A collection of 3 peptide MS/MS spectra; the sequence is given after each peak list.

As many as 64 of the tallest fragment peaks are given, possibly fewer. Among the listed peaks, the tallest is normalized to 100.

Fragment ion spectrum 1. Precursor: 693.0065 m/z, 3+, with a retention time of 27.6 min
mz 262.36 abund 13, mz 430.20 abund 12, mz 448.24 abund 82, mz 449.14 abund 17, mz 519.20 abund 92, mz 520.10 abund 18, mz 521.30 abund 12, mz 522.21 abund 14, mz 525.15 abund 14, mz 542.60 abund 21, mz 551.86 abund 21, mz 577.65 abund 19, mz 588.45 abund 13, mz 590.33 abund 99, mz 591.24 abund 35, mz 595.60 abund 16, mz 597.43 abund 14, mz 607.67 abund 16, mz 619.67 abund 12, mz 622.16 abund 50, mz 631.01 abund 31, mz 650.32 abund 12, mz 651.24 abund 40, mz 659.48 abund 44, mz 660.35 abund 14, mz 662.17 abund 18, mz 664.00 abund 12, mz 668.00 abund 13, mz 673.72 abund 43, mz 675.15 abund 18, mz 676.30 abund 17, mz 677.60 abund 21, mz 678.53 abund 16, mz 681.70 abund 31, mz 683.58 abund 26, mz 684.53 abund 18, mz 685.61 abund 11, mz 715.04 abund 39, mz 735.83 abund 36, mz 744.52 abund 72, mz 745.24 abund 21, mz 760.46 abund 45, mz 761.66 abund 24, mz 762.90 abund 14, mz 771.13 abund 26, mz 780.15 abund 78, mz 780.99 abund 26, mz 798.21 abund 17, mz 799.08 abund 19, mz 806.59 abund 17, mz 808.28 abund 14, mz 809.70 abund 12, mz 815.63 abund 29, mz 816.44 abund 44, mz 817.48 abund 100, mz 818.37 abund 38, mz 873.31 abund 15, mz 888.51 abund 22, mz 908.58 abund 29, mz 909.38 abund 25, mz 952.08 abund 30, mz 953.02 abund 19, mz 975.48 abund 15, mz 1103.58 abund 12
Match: RAGSSSGSGVQGASAGGLAADASR (99%)
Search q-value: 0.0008
Ion assignments: 817.48 (y9) | 590.33 (y6) | 519.20 (y5) | 448.24 (y4) | 780.15 (b19++) | 744.52 (b18++) | 760.46 (y8) | 659.48 (b16++) | 818.37 (y9 13C) | 591.24 (y6 13C) | 631.01 (b15++) | 952.08 (b23++ or y23-H2O++) | 815.63 (b20++) | 908.58 (b22++) | 761.66 (y8 13C) | 888.51 (y10) | 551.86 (b13++) | 520.10 (y5 13C) | 806.59 (b20-H2O++) | 449.14 (y4 13C) | 595.60 (b14++) | 975.48 (y11) | 430.20 (y4-H2O) | 1103.58 (y13) | 650.32 (b16-H2O++)

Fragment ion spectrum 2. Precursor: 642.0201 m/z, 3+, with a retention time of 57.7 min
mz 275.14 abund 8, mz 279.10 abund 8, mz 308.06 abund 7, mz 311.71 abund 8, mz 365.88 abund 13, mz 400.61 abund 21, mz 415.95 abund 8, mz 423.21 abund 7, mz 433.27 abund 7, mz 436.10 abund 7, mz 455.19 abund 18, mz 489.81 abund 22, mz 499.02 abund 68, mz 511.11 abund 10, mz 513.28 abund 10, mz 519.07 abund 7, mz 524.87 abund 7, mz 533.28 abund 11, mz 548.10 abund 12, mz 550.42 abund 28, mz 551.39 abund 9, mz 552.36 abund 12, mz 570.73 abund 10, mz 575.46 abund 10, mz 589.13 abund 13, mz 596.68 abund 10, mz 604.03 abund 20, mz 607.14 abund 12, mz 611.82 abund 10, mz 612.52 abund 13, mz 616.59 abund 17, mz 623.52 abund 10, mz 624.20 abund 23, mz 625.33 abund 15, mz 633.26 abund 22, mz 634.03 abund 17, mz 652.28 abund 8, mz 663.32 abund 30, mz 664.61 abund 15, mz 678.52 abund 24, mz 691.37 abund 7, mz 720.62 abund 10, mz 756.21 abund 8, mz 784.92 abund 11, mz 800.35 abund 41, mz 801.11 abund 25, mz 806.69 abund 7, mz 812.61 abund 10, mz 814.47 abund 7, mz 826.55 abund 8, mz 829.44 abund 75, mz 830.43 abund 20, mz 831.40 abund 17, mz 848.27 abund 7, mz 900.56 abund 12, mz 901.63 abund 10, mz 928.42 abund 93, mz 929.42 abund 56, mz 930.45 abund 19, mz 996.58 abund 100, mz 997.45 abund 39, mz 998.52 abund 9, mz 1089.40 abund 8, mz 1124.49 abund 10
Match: DRPTYPVVPVHLDRLF (99%)
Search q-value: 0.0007
Ion assignments: 996.58 (y8) | 928.42 (b8) | 829.44 (b7) | 499.02 (y8++) | 929.42 (b8 13C) | 800.35 (y6) | 997.45 (y8 13C) | 663.32 (y5) | 550.42 (y4) | 633.26 (b5) | 830.43 (b7 13C) | 365.88 (b6++ or y9+++) | 533.28 (y4-NH3) | 1124.49 (b10) | 513.28 (b9++) | 551.39 (y4 13C) | 279.10 (y2) | 814.47 (b14-H2O++)

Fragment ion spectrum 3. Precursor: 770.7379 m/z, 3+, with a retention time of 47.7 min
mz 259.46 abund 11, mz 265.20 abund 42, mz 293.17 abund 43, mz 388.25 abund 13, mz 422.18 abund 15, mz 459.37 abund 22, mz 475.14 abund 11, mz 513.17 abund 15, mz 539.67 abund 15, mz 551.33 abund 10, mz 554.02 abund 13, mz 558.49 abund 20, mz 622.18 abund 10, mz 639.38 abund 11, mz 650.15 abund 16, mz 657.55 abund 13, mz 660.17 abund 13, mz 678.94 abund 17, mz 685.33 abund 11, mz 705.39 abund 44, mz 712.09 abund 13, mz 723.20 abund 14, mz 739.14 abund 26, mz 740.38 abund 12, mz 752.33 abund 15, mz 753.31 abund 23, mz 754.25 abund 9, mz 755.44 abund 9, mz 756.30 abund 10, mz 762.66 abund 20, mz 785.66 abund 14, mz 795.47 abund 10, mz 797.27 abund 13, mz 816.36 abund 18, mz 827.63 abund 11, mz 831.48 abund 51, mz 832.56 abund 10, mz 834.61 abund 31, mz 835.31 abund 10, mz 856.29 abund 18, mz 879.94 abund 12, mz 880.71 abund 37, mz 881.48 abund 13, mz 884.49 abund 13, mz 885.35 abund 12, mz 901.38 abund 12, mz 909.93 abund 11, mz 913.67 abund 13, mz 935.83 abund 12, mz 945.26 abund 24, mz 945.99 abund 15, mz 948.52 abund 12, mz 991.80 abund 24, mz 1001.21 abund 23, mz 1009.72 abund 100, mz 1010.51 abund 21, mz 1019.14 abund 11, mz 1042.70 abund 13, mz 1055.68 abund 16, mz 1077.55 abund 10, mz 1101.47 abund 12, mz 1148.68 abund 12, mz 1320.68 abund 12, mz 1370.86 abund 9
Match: YEEEVALRATAENEFVALKK (99%)
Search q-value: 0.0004
Ion assignments: 1009.72 (y18++) | 705.39 (y6) | 293.17 (b2) | 265.20 (a2) | 880.71 (y16++) | 834.61 (y7) | 739.14 (y13++ or b13++) | 945.26 (y17++) | 459.37 (y4) | 558.49 (y5) | 422.18 (b3) | 388.25 (y3) | 1320.68 (y12) | 948.52 (y8) | 1148.68 (y10) | 1077.55 (y9) | 795.47 (y14++) | 551.33 (b4)

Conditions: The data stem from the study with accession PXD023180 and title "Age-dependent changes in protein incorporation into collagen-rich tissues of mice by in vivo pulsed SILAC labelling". The sample was obtained from Mus musculus. Protease used: trypsin. Ion dissociation was performed by CID. Low-resolution MS/MS; allow 0.5 m/z on fragment masses.